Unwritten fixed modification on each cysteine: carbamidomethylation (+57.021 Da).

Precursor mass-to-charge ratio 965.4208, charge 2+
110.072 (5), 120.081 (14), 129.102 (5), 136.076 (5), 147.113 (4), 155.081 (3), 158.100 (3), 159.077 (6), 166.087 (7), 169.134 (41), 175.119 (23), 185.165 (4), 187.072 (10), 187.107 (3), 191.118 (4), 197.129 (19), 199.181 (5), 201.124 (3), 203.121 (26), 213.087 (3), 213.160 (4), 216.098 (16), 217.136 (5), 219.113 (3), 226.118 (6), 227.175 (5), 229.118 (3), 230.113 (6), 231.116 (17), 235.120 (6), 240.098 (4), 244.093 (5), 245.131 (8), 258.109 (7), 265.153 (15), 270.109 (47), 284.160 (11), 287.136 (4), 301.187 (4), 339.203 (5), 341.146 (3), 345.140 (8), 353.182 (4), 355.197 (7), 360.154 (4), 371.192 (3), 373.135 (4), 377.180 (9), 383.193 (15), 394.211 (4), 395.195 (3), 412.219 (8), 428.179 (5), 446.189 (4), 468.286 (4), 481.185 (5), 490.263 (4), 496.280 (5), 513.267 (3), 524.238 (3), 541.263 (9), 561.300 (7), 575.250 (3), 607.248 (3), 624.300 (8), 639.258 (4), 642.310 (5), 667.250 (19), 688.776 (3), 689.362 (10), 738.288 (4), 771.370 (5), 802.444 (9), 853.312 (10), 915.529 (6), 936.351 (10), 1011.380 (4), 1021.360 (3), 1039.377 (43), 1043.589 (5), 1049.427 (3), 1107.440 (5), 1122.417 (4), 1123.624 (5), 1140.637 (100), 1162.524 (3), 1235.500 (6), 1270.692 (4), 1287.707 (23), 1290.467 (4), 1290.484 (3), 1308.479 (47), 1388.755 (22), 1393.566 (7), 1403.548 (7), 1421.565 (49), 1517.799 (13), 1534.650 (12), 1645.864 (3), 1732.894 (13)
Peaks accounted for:
y1 166.087
y2 265.153
b2 187.072
b3 244.093
b4 373.135
b6 607.248
b7 738.288
b8 853.312
b10 1039.377
b13 1308.479
b14 1421.565
b15 1534.650
b10-H2O 1021.360
b13-H2O 1290.467
b14-H2O 1403.548
a2 159.077
a3 216.098
a4 345.140
a10 1011.380
a14 1393.566
int PGD 270.109
int GEPG 341.146
int PGDL 383.193
int PHMD 481.185
int PGDLI 496.280
int PHMDGE 667.250
immonium H 110.072
immonium F 120.081
Interpretation: GEGEPHMDGEPGDLIMVF [very high, 99%]
PTMs: none; Molecular formula: C83H124N20O29S2; Matched intensity: 38%; Peptide ends: one end was not made by the enzyme; Stretches of unproven order: G1-E2, P5-H6, G9-E10, P11-D13

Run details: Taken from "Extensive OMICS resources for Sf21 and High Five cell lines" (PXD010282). Organisms in this study: Spodoptera frugiperda and Trichoplusia ni. Experimental condition: strain: Sf21; material: cells; extract: tryptic peptides, high pH reversed-phase prefractionated; method: MaxQuant Andromeda peak list, HCD FTMS. Proteins were subjected to digestion with trypsin. Where isotope peaks gave a fragment's charge, it was converted to its singly charged m/z.